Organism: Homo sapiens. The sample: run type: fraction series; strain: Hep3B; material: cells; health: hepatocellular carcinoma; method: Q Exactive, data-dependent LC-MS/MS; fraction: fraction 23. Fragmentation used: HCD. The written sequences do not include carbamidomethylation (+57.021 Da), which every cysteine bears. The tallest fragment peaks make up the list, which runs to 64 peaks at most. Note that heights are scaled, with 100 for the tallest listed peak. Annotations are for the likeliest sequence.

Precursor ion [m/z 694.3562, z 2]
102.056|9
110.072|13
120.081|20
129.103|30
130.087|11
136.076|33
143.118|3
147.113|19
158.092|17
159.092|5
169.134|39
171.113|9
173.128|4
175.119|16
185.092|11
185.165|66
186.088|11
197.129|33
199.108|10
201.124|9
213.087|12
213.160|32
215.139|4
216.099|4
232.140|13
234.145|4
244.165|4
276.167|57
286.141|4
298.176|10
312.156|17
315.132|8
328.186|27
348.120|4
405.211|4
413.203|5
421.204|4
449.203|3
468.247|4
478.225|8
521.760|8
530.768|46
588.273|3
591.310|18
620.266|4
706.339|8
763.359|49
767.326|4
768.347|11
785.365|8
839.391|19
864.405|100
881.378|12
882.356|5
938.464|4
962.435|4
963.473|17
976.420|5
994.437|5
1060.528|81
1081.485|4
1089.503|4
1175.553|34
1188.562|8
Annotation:
ion	m/z
y1	175.119
y2	276.167
y4	478.225
y5	591.310
y6	706.339
y7	763.359
y8	864.405
y9	963.473
y10	1060.528
y10++	530.768
y11	1175.553
b2	213.160
b3	328.186
y1-NH3	158.092
y10-H2O++	521.760
a2	185.165
PV-CO internal	169.134
VT-CO internal	173.128
DP-CO internal	185.092
PV internal	197.129
VT internal	201.124
DP internal	213.087
PVT internal	298.176
DPV internal	312.156
DPVT internal	413.203
Best hit: VLDPVTGDLSDTR, confident
Mods: none | Theoretical neutral mass: 1386.6991 Da | Error: -0.9 ppm | Organism: Homo sapiens | Neutral mass: 1386.698 Da | Order taken from the database: V1-L2, S10-D11
Further peaks fit a co-eluting peptide: TPSYVAFTDTER (2+), giving b2 199.108, b3 286.141, y3 405.211, b4 449.203, y6 768.347, y7 839.391